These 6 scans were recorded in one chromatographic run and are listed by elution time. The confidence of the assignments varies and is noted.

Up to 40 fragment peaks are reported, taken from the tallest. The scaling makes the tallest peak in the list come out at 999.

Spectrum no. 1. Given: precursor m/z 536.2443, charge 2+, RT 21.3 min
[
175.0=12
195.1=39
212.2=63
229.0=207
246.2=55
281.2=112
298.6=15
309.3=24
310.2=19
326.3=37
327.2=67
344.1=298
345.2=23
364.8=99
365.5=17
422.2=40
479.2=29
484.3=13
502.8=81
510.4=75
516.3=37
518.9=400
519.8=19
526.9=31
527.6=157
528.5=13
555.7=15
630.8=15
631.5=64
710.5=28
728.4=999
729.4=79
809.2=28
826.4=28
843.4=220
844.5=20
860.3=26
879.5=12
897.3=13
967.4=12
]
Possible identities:
- NNDPN[Deamidated]GNVAR, highly likely
Cleavages seen: 7 of 9
Observed mass: 1070.474 Da
Order taken from the database: G6-N7, A9-R10
Labelled peaks: y2 (246.2) | y3 (345.2) | y5 (516.3) | y6 (631.5) | y7 (728.4) | y7²⁺ (364.8) | y8 (843.4) | y8²⁺ (422.2) | y9²⁺ (479.2) | b2 (229.0) | b3 (344.1) | b2-NH3 (212.2) | y7+i (729.4) | y8+i (844.5)

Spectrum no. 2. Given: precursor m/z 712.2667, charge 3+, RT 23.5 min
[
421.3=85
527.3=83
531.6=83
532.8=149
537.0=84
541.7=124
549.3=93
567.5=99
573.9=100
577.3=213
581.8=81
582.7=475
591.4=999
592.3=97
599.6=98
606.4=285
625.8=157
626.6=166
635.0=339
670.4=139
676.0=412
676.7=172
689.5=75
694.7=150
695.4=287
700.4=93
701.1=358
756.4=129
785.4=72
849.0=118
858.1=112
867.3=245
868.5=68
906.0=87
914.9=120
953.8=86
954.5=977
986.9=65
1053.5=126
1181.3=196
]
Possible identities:
- C[Carbamidomethyl]DC[Carbamidomethyl]RNTC[Carbamidomethyl]N[Deamidated]VSC[Carbamidomethyl]TGQNC[Carbamidomethyl]K, about even
- C[Carbamidomethyl]DC[Carbamidomethyl]RN[Deamidated]TC[Carbamidomethyl]NVSC[Carbamidomethyl]TGQNC[Carbamidomethyl]K, about even
Observed mass: 2133.778 Da
Labelled peaks (top candidate): y3 (421.3) | y4 (549.3) | y5 (606.4) | y7 (867.3) | y8 (954.5) | y9 (1053.5) | y9²⁺ (527.3) | y14³⁺ (567.5) | b8²⁺ (541.7) | b9 (1181.3) | b9²⁺ (591.4) | b10²⁺ (635.0) | b14²⁺ (858.1) | b15²⁺ (914.9) | y6-H2O (689.5) | b8-H2O²⁺ (532.8) | b10-H2O²⁺ (625.8) | b12-H2O²⁺ (756.4) | b14-H2O²⁺ (849.0) | b15-H2O²⁺ (906.0) | y7+i (868.5)

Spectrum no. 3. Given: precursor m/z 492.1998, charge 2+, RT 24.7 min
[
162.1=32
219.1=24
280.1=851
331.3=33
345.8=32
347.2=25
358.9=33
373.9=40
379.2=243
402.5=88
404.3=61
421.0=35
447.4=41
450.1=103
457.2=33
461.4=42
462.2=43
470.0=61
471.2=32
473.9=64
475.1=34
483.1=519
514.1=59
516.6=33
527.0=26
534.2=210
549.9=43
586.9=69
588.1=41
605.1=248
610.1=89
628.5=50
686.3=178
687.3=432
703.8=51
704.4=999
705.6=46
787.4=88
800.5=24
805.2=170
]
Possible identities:
- SANTC[Carbamidomethyl]AVTC[Carbamidomethyl], almost certain
Cleavages seen: 5 of 8
Observed mass: 982.385 Da
Order taken from the database: S1-T4
Labelled peaks: y2 (280.1) | y3 (379.2) | y4 (450.1) | y5 (610.1) | b4 (373.9) | b5 (534.2) | b6 (605.1) | b7 (704.4) | b8 (805.2) | b7-H2O (686.3) | b8-H2O (787.4) | prec-H2O²⁺ (483.1)

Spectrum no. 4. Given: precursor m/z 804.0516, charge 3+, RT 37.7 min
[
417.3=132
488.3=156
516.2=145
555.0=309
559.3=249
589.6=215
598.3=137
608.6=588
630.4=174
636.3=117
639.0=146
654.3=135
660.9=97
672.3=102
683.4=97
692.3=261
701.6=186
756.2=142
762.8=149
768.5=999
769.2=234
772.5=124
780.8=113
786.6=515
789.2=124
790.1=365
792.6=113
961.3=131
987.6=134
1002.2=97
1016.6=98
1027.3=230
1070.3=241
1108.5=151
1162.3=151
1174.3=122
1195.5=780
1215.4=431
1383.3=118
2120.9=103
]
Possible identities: no peptide assigned
Observed mass: 2409.133 Da

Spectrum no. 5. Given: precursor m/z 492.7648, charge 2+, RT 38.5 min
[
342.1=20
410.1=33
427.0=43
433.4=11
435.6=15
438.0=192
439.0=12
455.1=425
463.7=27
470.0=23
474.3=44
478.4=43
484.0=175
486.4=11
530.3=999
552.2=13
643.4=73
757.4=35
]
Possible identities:
- GGLNIPSGGGR, almost certain
Cleavages seen: 3 of 10
Observed mass: 983.515 Da
Order taken from the database: G1-L3, P6-R11
Labelled peaks: y6 (530.3) | y7 (643.4) | y8 (757.4) | b4 (342.1) | b5 (455.1) | prec-H2O²⁺ (484.0)

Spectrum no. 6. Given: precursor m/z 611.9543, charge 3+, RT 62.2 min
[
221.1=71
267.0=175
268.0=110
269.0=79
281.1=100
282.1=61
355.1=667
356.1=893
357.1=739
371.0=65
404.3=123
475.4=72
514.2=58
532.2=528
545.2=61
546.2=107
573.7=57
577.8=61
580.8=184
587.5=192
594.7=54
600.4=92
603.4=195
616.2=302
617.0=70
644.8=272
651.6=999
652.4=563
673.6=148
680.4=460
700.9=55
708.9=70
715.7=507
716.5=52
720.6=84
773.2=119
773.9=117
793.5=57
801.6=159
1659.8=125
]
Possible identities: no peptide assigned
Observed mass: 1832.841 Da

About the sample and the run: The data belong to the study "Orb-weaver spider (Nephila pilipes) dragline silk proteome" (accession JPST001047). Source organism: Nephila pilipes. Proteomic characterisation of dragline silk from the orb-weaver spider Nephila pilipes. Three silk samples were each analysed in three repeated injections; there are no experimental groups. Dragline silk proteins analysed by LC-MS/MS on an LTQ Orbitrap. Enzyme: trypsin. MS used: LTQ Orbitrap. Low-resolution MS/MS; allow 0.5 m/z on fragment masses.